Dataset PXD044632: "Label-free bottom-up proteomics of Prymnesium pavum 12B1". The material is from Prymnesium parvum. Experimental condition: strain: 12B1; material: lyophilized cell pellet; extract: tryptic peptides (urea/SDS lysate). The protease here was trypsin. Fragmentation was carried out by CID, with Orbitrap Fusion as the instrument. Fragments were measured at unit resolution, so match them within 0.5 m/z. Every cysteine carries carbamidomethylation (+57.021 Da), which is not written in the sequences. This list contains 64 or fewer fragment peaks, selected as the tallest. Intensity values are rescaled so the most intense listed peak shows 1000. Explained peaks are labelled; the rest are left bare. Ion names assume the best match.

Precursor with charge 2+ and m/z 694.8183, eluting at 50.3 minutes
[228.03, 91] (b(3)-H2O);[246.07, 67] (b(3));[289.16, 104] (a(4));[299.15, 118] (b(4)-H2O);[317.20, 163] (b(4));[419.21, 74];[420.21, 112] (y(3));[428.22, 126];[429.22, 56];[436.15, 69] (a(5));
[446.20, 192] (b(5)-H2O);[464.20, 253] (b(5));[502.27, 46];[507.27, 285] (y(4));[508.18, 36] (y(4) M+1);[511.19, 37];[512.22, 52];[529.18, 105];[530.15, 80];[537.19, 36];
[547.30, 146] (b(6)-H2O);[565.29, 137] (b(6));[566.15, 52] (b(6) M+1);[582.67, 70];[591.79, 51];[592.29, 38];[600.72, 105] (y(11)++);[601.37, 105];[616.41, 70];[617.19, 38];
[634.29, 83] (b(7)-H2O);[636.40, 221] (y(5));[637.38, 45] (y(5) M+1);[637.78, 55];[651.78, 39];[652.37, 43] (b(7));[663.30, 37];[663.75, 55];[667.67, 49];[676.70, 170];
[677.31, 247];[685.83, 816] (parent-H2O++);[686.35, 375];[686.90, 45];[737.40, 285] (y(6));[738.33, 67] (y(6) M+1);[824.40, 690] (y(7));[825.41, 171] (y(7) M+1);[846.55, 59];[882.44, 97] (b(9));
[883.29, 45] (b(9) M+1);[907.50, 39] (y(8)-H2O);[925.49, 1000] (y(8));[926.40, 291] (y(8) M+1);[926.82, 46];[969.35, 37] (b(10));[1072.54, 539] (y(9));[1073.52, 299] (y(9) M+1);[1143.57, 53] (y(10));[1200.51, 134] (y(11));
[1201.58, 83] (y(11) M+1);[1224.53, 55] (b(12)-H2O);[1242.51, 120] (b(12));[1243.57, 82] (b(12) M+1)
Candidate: STGAFTSTESCLK (0.99)
Modifications: only the fixed ones | Molecular formula: C57H93N15O23S | Backbone bonds with an ion: 10 of 12 | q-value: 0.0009 | Precursor neutral mass: 1387.622 Da | Order not shown by the fragments: S1-T2, C11-L12